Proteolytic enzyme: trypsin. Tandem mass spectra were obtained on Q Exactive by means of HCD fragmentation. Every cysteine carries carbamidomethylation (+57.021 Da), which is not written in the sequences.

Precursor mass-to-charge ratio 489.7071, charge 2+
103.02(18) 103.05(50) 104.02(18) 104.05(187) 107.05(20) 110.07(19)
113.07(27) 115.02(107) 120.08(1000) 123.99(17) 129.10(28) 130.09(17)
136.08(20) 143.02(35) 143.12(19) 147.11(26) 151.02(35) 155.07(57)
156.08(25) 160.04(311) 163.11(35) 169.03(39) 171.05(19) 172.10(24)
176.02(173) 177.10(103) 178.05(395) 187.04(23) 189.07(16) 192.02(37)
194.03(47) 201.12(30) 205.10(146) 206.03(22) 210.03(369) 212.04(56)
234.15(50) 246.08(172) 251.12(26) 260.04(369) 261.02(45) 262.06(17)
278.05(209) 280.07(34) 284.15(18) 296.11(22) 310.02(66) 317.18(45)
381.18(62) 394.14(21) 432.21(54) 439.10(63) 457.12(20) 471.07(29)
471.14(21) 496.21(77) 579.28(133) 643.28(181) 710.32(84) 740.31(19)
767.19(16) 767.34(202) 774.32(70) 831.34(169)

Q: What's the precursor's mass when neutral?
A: 977.400 Da. Working: subtract the proton mass 1.00728 from the m/z, then multiply by 2.

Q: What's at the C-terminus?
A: It is lysine (K).

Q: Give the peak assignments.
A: 147.11 [y1]; 234.15 [y2]; 381.18 [y3]; 496.21 [y4]; 643.28 [y5]; 774.32 [y6]; 831.34 [y7]; 205.10 [b2]; 129.10 [y1-H2O]; 130.09 [y1-NH3]; 317.18 [y3-CH4SO]; 432.21 [y4-CH4SO]; 579.28 [y5-CH4SO]; 710.32 [y6-CH4SO]; 767.34 [y7-CH4SO]; 177.10 [a2]; 394.14 [internal MFD]; 104.05 [M immonium]; 120.08 [F immonium]

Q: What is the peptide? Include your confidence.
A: FGMFDM(ox)SK
Confidence: 0.99
Competing matches: none

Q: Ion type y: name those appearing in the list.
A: y1, y2, y3, y4, y5, y6 and y7.

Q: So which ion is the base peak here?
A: m/z: 120.08 | Ion: F immonium | Description: the immonium ion of phenylalanine

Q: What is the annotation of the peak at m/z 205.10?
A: At m/z 205.10: b2, corresponding to the first 2 residues (FG), charge 1+.

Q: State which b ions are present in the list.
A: b2.